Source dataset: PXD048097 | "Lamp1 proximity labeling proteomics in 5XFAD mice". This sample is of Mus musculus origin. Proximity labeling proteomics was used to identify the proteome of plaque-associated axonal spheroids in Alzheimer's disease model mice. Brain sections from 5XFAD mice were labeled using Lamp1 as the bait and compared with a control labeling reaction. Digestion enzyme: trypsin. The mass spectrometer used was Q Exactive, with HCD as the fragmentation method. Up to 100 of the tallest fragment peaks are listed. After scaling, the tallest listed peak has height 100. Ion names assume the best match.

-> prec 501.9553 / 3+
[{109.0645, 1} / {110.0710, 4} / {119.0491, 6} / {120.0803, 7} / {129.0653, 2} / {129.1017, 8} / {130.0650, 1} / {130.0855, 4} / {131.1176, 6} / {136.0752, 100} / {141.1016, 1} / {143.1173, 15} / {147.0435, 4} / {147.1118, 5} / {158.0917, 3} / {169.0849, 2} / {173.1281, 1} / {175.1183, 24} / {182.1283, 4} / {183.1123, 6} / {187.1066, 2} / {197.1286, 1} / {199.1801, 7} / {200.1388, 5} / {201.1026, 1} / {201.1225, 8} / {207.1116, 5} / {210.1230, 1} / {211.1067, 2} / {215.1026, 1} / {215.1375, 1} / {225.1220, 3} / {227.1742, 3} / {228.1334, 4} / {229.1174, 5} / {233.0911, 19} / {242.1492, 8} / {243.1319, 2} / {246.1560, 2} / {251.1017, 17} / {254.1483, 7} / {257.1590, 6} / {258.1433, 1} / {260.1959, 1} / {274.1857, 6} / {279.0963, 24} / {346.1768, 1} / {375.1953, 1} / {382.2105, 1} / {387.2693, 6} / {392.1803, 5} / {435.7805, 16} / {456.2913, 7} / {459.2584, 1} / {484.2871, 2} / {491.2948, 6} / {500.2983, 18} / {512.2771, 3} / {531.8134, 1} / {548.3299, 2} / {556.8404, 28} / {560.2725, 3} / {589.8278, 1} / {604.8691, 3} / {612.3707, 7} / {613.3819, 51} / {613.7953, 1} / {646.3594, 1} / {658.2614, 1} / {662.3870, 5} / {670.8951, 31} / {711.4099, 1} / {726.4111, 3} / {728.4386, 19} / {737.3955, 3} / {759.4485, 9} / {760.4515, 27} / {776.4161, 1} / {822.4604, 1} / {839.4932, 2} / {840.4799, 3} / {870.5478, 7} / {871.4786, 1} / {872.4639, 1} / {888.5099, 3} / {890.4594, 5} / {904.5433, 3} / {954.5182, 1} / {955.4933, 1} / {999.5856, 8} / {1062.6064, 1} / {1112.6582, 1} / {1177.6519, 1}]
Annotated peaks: 175.1183 is y(1) +R, 274.1857 is y(2) +V, 387.2693 is y(3) +I, 728.4386 is y(6) +NIN, 870.5478 is y(7) +K[+14.0157], 435.7805 is y(7)++, 999.5856 is y(8) +E, 500.2983 is y(8)++, 556.8404 is y(9)++ +L, 613.3819 is y(10)++ +L, 670.8951 is y(11)++ +D, 279.0963 is b(2) +YD, 392.1803 is b(3) +L, 776.4161 is b(6) +LEK[+14.0157], 890.4594 is b(7) +N, 158.0917 is y(1)-NH3, 257.1590 is y(2)-NH3, 484.2871 is y(4)-NH3, 711.4099 is y(6)-NH3, 491.2948 is y(8)-H2O++, 548.3299 is y(9)-NH3++, 604.8691 is y(10)-NH3++, 662.3870 is y(11)-NH3++, 251.1017 is a(2), 199.1801 is internal LL-CO, 200.1388 is internal NI-CO, 201.1225 is internal DL-CO, 215.1375 is internal LE-CO, 225.1220 is internal LE-H2O, 227.1742 is internal LL, 228.1334 is internal NI, 229.1174 is internal DL, 243.1319 is internal LE, 136.0752 is immonium Y
Possible identities: {"YDLLEK[+14.0157]NINIVR": "fairly high, 90%"}
Molecular formula: C68H114N18O20
Monoisotopic mass: 1502.8457 Da
Error: -1.1 ppm
Matched intensity: 66%
Source protein: Aconitate hydratase, mitochondrial (Aco2, Q99KI0)
Residues: 45-56
Taxon: Mus musculus
Neutral mass: 1502.844 Da